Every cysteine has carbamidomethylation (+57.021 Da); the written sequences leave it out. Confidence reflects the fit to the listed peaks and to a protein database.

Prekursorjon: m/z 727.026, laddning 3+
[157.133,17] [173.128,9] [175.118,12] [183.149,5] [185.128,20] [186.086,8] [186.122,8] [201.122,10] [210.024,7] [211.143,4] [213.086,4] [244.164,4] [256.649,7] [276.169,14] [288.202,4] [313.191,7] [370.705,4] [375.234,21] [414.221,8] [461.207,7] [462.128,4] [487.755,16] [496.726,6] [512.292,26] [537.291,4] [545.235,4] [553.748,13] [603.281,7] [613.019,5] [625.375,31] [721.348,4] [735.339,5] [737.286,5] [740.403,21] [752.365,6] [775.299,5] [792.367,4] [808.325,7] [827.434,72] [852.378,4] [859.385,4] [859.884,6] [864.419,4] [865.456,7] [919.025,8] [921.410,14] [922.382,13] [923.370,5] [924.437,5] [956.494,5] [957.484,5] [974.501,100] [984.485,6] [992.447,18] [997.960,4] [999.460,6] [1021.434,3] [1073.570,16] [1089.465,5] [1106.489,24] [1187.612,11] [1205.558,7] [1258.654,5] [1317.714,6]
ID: LAFKCDGEANVFSDLHSLR
Confidence: 99%
Modified residues: only the fixed ones
Elemental formula: C95H147N27O30S
Calculated mass: 2178.0528 Da
Measured neutral mass: 2178.056 Da
What each peak is: 175.118 = y1; 288.202 = y2; 375.234 = y3; 512.292 = y4; 256.649 = y4++; 625.375 = y5; 313.191 = y5++; 740.403 = y6; 370.705 = y6++; 827.434 = y7; 414.221 = y7++; 974.501 = y8; 487.755 = y8++; 1073.570 = y9; 537.291 = y9++; 1187.612 = y10; 1258.654 = y11; 924.437 = y16++; 997.960 = y17++; 185.128 = b2; 735.339 = b6; 792.367 = b7; 921.410 = b8; 461.207 = b8++; 992.447 = b9; 496.726 = b9++; 1106.489 = b10; 553.748 = b10++; 1205.558 = b11; 603.281 = b11++; 956.494 = y8-H2O; 957.484 = y8-NH3; 1089.465 = b10-NH3; 545.235 = b10-NH3++; 157.133 = a2; 721.348 = parent-NH3+++; 173.128 = internal SL-CO; 186.086 = internal AN; 201.122 = internal SL; 276.169 = internal FK; 462.128 = internal CDGE

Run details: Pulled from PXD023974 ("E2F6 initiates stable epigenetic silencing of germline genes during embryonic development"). The sample was obtained from Mus musculus. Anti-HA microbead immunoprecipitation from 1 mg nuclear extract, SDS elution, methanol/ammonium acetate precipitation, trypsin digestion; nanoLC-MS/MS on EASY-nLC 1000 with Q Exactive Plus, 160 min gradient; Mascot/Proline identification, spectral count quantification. The sample: strain: E14TG2a embryonic stem cells; material: nuclear extract; genotype: 3xHA-E2F6 expressing; treatment: anti-HA immunoprecipitation. Source instrument: Q Exactive Plus.